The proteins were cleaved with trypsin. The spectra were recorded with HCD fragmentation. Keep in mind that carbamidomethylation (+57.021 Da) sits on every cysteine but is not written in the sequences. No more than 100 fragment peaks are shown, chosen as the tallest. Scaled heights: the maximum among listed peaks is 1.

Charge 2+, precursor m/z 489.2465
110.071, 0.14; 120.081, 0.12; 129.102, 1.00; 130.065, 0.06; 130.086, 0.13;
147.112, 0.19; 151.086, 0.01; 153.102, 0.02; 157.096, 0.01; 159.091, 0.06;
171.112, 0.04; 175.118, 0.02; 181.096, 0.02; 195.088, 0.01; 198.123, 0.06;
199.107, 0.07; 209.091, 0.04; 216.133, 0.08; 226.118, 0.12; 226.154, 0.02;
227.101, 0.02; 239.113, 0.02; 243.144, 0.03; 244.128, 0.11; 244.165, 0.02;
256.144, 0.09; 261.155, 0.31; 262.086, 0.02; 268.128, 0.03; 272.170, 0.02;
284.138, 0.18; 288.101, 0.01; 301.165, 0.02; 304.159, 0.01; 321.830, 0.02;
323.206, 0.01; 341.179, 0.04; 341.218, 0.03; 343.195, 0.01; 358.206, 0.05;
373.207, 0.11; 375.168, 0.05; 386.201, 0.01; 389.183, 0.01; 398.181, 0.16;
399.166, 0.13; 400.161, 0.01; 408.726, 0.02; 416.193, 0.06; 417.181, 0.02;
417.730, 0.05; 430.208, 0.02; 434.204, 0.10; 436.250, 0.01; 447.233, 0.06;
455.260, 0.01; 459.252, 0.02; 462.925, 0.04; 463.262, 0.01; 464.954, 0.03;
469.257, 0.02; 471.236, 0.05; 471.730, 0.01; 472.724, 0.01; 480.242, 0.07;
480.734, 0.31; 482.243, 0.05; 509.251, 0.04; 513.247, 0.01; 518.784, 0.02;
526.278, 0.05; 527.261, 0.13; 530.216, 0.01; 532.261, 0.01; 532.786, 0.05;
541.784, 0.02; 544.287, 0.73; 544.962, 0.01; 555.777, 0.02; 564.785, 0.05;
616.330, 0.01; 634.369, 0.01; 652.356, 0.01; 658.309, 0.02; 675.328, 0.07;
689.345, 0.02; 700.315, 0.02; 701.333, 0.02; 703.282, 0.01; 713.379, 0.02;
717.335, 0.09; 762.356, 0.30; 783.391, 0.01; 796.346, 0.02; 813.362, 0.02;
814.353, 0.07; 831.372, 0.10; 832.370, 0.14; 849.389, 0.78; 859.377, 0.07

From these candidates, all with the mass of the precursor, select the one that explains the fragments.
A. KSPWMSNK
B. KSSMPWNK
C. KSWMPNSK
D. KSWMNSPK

Which one? B, KSSMPWNK.

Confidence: 99%
Fragment matches: {"y1-H2O": 129.102, "y1-NH3": 130.086, "y1": 147.112, "immonium W": 159.091, "b2-H2O": 198.123, "b2-NH3": 199.107, "b4-NH3++": 209.091, "b2": 216.133, "y2-H2O": 243.144, "y2-NH3": 244.128, "internal PW-CO": 256.144, "y2": 261.155, "internal PW": 284.138, "internal PWN": 398.181, "b7++": 416.193, "b4-NH3": 417.181, "y3-NH3": 430.208, "b4": 434.204, "y3": 447.233, "precursor-H2O++": 480.242, "precursor-NH3++": 480.734, "b5-H2O": 513.247, "y4-H2O": 526.278, "y4-NH3": 527.261, "y4": 544.287, "y5": 675.328, "a6": 689.345, "b6-NH3": 700.315, "b6": 717.335, "y6": 762.356, "b7-H2O": 813.362, "b7-NH3": 814.353, "b7": 831.372, "y7-NH3": 832.370, "y7": 849.389}